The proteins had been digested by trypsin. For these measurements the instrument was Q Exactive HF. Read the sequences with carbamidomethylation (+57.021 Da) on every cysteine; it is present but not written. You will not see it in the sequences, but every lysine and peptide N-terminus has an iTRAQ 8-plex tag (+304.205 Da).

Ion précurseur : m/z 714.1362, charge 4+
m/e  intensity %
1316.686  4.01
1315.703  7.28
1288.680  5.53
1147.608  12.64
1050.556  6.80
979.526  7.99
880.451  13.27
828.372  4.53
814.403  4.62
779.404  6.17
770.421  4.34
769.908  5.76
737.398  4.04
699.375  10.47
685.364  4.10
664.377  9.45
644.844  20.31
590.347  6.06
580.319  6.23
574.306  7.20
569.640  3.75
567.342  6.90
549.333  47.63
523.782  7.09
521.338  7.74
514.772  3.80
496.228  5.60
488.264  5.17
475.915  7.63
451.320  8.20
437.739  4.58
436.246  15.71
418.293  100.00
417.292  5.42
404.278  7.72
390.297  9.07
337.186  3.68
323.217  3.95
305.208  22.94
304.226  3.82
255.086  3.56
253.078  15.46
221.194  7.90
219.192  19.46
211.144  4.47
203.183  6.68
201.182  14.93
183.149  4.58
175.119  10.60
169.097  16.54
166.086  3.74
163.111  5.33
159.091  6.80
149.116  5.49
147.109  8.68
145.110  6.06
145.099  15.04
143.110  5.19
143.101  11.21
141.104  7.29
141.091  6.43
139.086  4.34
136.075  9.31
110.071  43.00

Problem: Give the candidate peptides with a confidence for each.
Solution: VGEFHTALEHLPAPAVTDNVYIR
Match confidence: very strong, 99%

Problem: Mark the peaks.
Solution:
ion	m/z
imm H	110.07
imm Y	136.08
y1	175.12
int PAPA	337.19
b1	404.28
b5^2	437.74
b10^3	475.92
b6^2	488.26
b7-H2O^2	514.77
b7^2	523.78
b13^3	569.64
y10^2	574.31
b8^2	580.32
b3	590.35
b9^2	644.84
y5	664.38
b11^2	769.91
y6	779.40
y7	880.45
y8	979.53
y9	1050.56
y10	1147.61
b9	1288.68
y12	1315.70

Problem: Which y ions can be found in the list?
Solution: y1, y5, y6, y7, y8, y9, y10 and y12.

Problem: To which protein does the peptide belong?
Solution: 26S proteasome non-ATPase regulatory subunit 8 (C7M84_002548, A0A423TQK4), residues 124 to 146.

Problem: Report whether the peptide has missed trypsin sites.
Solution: Count: 0.